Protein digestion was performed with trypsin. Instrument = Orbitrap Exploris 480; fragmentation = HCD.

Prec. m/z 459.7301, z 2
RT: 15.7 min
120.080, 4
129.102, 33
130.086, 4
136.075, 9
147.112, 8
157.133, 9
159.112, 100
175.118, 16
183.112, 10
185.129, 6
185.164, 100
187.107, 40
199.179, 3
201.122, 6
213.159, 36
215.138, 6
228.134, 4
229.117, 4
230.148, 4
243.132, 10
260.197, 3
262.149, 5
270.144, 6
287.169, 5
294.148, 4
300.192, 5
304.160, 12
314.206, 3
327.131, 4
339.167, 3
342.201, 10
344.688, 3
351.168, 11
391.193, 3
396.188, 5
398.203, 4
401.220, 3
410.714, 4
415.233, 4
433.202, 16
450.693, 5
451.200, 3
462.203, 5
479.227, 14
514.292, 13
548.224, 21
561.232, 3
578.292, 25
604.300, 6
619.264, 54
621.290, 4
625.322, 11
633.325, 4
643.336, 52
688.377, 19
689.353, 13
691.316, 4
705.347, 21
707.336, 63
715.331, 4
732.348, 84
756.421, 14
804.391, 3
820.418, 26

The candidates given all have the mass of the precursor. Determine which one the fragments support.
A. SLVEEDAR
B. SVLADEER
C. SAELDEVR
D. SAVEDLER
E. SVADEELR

Candidate B.

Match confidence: 99%
Peak identities: 175.118: y1, 304.160: y2, 433.202: y3, 548.224: y4, 619.264: y5, 732.348: y6, 187.107: b2, 300.192: b3, 159.112: a2